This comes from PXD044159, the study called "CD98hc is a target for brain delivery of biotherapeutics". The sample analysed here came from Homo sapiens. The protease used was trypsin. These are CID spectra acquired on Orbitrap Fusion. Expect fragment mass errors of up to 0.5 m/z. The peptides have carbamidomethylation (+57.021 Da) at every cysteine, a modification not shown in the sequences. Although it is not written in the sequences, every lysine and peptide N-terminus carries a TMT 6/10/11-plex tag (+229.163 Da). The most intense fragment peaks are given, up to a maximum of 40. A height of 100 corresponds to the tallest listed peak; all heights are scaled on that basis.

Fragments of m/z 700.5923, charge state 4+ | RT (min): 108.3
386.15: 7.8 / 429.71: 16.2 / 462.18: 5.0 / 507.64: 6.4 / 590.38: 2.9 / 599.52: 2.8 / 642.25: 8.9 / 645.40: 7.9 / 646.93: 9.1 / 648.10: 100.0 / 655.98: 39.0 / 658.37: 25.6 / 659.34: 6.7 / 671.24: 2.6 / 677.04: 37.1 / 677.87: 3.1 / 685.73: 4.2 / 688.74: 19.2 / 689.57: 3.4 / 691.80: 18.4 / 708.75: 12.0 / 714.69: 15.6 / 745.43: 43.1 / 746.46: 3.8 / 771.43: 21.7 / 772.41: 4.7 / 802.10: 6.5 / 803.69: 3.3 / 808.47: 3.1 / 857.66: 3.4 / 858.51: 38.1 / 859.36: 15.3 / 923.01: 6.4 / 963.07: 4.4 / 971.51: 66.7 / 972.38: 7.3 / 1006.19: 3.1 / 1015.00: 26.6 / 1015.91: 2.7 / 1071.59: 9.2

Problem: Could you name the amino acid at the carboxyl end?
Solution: Arginine, symbol R.

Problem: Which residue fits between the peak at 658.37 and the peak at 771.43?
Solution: Here the gap is 113.06, a match for leucine or isoleucine (L/I) with its residue mass of 113.08.

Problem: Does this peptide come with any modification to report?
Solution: No, none to report.

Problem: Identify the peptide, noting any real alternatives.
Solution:
* MTPVLSPQNLLSCDTHQQQGCR, high

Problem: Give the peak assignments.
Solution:
m/z 645.40: y10^2
m/z 688.74: y11^2
m/z 745.43: y12^2
m/z 802.10: y13^2
m/z 923.01: y15^2
m/z 971.51: y16^2
m/z 1015.00: y17^2
m/z 677.04: y17^3
m/z 1071.59: y18^2
m/z 714.69: y18^3
m/z 462.18: b2
m/z 658.37: b4
m/z 771.43: b5
m/z 858.51: b6
m/z 429.71: b6^2
m/z 655.98: b10^2
m/z 708.75: y18-18^3
m/z 648.10: y5 or y16^3
m/z 659.34: b4+i
m/z 772.41: b5+i
m/z 859.36: b6+i

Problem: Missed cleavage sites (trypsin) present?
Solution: Zero.

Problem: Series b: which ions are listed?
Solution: b2, b4, b5, b6 and b10.

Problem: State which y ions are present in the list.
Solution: y10, y11, y12, y13, y15, y16, y17 and y18.

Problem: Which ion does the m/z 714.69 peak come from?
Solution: m/z 714.69 is identified as y18^3, representing the last 18 residues (LSPQNLLSCDTHQQQGCR), charge 3+.